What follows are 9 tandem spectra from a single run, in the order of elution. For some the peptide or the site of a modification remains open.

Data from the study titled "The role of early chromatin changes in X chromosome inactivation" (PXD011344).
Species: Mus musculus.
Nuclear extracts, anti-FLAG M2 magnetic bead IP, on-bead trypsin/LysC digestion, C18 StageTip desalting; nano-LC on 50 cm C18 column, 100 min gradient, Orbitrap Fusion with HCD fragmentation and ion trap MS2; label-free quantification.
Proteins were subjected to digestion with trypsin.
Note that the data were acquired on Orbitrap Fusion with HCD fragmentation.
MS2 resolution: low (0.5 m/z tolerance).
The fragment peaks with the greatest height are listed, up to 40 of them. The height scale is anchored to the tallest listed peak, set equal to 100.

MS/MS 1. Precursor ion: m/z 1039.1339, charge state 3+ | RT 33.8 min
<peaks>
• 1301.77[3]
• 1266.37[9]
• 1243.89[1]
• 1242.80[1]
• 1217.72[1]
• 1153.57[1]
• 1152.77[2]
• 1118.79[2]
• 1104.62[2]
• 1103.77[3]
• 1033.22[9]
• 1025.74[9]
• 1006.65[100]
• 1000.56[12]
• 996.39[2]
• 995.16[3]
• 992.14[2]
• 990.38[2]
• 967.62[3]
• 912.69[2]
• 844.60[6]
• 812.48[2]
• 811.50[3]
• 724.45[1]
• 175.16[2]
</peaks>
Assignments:
y16(2+) 1006.65
p-H2O(3+) 1033.22
y9 1266.37
b14(2+) 811.50
y8 1103.77
y1 175.16
Top hit: R[Deamidated]KISNDMEEMCGILDLYMYEDLNYR 0.20 / RKISN[Deamidated]DMEEMCGILDLYMYEDLNYR 0.15 / another sequence or form 0.65
The doubt is over which residue is modified.

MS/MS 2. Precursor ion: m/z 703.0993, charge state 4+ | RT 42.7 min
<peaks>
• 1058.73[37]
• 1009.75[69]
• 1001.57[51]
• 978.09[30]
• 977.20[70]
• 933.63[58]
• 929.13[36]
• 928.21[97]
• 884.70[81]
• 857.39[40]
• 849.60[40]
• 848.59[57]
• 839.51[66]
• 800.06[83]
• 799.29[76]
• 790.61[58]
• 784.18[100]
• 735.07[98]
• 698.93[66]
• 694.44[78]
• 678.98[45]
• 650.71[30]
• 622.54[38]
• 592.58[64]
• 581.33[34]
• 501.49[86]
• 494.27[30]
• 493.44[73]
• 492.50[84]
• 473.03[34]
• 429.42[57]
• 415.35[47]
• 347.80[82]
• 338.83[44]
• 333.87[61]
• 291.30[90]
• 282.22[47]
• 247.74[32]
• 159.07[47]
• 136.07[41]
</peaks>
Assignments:
y14(2+) 784.18
b5(2+) 291.30
b9(2+) 501.49
b6(2+) 347.80
b6 694.44
y18(2+) 977.20
y17(2+) 933.63
b7(2+) 429.42
y15(2+) 848.59
b9 1001.57
p-H3PO4(4+) 678.98
Imm-Y 136.07
b7 857.39
y19(2+) 1058.73
b5 581.33
b8(2+) 473.03
b4(2+) 247.74
b12(2+) 650.71
Top hit: RISHSLYSGIEGLDES[Phospho]PTRNAALSR 0.90 / RISHSLYSGIEGLDESPTRNAALS[Phospho]R 0.05
The doubt is over which residue is modified.
Elemental formula: C115H190N37O43P
From protein: Partitioning defective 3 homolog (Pard3, Q99NH2)
Location: 713-737

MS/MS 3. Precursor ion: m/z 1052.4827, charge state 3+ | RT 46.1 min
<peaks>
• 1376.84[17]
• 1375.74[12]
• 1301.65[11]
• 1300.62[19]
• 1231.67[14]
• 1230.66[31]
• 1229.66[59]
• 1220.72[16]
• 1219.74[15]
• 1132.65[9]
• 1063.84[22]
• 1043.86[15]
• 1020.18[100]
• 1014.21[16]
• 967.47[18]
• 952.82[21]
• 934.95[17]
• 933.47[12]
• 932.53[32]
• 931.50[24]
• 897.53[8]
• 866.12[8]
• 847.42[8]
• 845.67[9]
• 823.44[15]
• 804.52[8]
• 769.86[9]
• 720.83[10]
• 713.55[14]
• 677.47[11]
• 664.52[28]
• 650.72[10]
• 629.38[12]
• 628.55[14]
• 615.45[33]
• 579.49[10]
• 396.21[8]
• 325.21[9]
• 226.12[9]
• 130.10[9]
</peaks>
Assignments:
p-H3PO4(3+) 1020.18
y11 1229.66
y11(2+) 615.45
b8-H3PO4 932.53
y11 iso1 1230.66
b12-H3PO4(2+) 664.52
y8 931.50
y20(2+) 1063.84
y12 1300.62
y26(3+) 934.95
b12(2+) 713.55
b10(2+) or y18-H2O(3+) 628.55
b8-H3PO4 iso1 933.47
y12 iso1 1301.65
b10-H3PO4(2+) 579.49
b13-H3PO4(2+) 720.83
b3(2+) 226.12
b13(2+) or y22-H2O(3+) 769.86
y10 1132.65
y1-NH3 130.10
b14-H2O(2+) or b7-H3PO4 804.52
y16(2+) 866.12
Top hit: WS[Phospho]PEHNAQPQVALSTEAPSNPDDSKELK 0.80 / another sequence or form 0.20

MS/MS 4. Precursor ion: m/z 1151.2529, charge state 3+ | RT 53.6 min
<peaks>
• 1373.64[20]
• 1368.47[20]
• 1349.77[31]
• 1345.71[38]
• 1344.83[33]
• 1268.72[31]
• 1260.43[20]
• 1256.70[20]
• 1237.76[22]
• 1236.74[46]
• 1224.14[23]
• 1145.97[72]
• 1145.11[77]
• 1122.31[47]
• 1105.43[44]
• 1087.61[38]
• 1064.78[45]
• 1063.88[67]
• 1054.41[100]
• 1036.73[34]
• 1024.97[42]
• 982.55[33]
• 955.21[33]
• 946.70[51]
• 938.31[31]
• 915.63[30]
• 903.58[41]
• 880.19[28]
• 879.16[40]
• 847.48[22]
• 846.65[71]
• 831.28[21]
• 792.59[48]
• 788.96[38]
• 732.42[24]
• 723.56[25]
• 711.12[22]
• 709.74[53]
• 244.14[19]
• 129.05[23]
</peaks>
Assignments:
b20(2+) 1054.41
p-H2O(3+) 1145.11
b16(2+) 846.65
b18(2+) 946.70
b15(2+) 788.96
y12 1344.83
y17(2+) 938.31
y13(2+) or b14-H2O(2+) 723.56
b14(2+) 732.42
y1-H2O 129.05
y7 831.28
y2 244.14
Top hit: KRPSAEHSLSIGSLLDISNTPESSIHYGETPK with an M+1 precursor 0.30 / KRPSAEHSLSIGSLLDISN[Deamidated]TPESSIHYGETPK 0.10 / another sequence or form 0.60

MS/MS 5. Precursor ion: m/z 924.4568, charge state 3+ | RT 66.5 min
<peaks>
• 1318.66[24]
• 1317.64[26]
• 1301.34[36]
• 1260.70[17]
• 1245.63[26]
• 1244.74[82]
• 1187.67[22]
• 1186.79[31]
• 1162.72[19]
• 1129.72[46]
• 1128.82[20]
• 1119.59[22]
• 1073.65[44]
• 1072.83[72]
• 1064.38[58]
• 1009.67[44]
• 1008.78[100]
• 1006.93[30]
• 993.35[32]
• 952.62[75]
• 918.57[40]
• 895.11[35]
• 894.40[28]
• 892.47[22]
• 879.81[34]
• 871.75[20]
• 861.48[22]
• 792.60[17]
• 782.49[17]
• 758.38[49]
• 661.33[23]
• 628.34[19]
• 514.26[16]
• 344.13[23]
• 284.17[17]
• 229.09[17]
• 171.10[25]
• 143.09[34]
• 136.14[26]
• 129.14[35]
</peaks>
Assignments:
y19(2+) 1008.78
y23(2+) 1244.74
y18(2+) 952.62
y20(2+) 1072.83
y21(2+) 1129.72
p-H2O(3+) 918.57
y24(2+) 1301.34
y17(2+) 895.11
y1-H2O 129.14
a2 143.09
y22(2+) 1186.79
b2 171.10
b3 284.17
b5 514.26
Top hit: GILDDLQLDSSAQAVRQEAGEGQNQ[Deamidated]K 0.30 / GILDDLQLDSSAQAVRQ[Deamidated]EAGEGQNQK 0.25 / GILDDLQLDSSAQAVRQEAGEGQ[Deamidated]NQK 0.15 / GILDDLQLDSSAQAVRQEAGEGQN[Deamidated]QK 0.10 / another sequence or form 0.20
The doubt is over which residue is modified.

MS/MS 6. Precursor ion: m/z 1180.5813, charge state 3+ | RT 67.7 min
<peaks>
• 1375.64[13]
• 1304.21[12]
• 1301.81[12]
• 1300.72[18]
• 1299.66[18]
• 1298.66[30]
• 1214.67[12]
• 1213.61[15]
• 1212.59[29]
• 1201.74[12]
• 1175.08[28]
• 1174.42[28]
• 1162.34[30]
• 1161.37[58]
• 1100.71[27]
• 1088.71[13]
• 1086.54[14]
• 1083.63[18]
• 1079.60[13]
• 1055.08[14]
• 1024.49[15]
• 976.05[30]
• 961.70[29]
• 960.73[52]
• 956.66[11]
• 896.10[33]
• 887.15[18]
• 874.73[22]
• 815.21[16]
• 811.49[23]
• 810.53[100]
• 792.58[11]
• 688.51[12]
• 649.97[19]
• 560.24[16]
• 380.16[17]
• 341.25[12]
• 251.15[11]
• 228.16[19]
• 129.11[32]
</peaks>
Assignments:
y13(2+) or b20(3+) 810.53
b16(2+) 960.73
b15(2+) 896.10
y10 1212.59
p-H2O(3+) 1174.42
y14(2+) 874.73
b2 228.16
b15-H2O(2+) 887.15
b11 1300.72
y4 560.24
y8 1024.49
y10 iso1 1213.61
b27(3+) 1079.60
b9 1088.71
y11 1375.64
y11(2+) 688.51
b11 iso1 1301.81
y21(2+) 1304.21
y15(2+) 956.66
Top hit: VKAIYDIERPDLITYEPFYTSGYEDKQER with an M+1 precursor 0.40 / another sequence or form 0.60

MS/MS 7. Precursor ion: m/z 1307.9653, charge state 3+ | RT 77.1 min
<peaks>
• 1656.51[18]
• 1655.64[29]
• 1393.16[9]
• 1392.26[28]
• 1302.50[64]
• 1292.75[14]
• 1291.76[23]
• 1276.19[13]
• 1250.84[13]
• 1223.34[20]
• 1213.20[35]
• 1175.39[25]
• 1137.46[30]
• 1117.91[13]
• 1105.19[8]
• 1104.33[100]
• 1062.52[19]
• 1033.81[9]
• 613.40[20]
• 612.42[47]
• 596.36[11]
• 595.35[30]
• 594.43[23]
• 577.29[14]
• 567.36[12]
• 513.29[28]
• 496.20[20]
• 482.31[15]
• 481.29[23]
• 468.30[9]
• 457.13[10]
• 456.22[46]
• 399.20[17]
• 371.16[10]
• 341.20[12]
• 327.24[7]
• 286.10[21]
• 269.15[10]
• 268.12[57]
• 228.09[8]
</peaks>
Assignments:
y31(3+) 1104.33
b3-H2O 268.12
b6 612.42
y4 456.22
b6-NH3 595.35
y31(2+) 1655.64
b5 513.29
b6-H2O 594.43
y24(2+) 1291.76
b3 or y5(2+) 286.10
b5-NH3 496.20
y23(2+) 1223.34
b6 iso1 613.40
b4 399.20
b32(3+) 1117.91
b6-NH3 iso1 596.36
y4 iso1 457.13
a4 371.16
Top hit: ATLLNVPDLSDSIHSANASERDDISEIQSLASDHSGR with an M+1 precursor 0.10 / ATLLNVPDLSDSIHSANASERDDISEIQ[Deamidated]SLASDHSGR 0.10 / ATLLNVPDLSDSIHSANASER[Deamidated]DDISEIQSLASDHSGR 0.10 / ATLLNVPDLSDSIHSAN[Deamidated]ASERDDISEIQSLASDHSGR 0.05 / another sequence or form 0.65

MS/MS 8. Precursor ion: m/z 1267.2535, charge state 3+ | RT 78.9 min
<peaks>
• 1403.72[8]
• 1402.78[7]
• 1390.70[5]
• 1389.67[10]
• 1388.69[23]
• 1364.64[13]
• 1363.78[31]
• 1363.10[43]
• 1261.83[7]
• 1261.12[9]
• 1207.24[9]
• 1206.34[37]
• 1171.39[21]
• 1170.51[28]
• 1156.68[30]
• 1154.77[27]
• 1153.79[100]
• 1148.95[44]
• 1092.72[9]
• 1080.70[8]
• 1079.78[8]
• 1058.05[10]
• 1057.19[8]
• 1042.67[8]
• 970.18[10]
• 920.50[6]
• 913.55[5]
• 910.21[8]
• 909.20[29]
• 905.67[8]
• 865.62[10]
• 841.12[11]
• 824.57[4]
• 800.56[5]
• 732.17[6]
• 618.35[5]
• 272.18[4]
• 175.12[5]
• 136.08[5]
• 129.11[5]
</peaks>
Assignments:
b20(2+) 1206.34
b19(2+) 1156.68
y12 1388.69
b14(2+) 841.12
y12 iso1 1389.67
b16(2+) 970.18
p-H2O(3+) 1261.12
b15(2+) 905.67
b9 1042.67
y6 732.17
y1 175.12
b7 800.56
y5 618.35
a1 129.11
b8 913.55
Top hit: RAFLQAILEHEEQDEEEDEVPDDETVNQMIAR with an M+1 precursor 0.90
Elemental formula: C159H248N44O62S
From protein: SWI/SNF-related matrix-associated actin-dependent regulator of chromatin subfamily A member 4 (Smarca4, Q3TKT4)
Location: 1244-1275

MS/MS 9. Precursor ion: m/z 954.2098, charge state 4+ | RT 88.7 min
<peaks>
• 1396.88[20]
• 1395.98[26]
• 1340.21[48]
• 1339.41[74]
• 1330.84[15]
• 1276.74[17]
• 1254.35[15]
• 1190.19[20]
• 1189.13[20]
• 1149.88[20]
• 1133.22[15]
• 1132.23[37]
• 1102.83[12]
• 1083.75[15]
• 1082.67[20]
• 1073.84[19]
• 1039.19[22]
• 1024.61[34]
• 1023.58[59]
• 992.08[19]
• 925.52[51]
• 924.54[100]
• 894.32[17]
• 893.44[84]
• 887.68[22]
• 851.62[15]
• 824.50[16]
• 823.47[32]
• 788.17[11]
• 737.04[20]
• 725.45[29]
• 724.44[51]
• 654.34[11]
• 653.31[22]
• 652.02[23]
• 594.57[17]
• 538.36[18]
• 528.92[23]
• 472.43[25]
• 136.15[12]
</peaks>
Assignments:
y8 924.54
b25(3+) 893.44
b25(2+) 1339.41
y9 1023.58
y6 724.44
y8 iso1 925.52
b21(2+) 1132.23
y9 iso1 1024.61
y7 823.47
y6 iso1 725.45
b26(2+) 1395.98
b8(2+) 472.43
b11(2+) 652.02
b9(2+) 528.92
b19(2+) 1039.19
y5 653.31
b13(2+) 737.04
b22(2+) 1189.13
b20(2+) 1082.67
y4 538.36
b10(2+) 594.57
y7 iso1 824.50
b25-H2O(2+) 1330.84
Imm-Y 136.15
y5 iso1 654.34
Top hit: RRTDEDAVLMDGLTESDTASVNEN[Deamidated]GLVTVADYISR 0.45 / RRTDEDAVLMDGLTESDTASVN[Deamidated]ENGLVTVADYISR 0.25 / RRTDEDAVLMDGLTESDTASVNENGLVTVADYISR with an M+1 precursor 0.20
From protein: Isoform C of RNA-binding protein FXR1 (Fxr1, Q61584-4)
Location: 538-572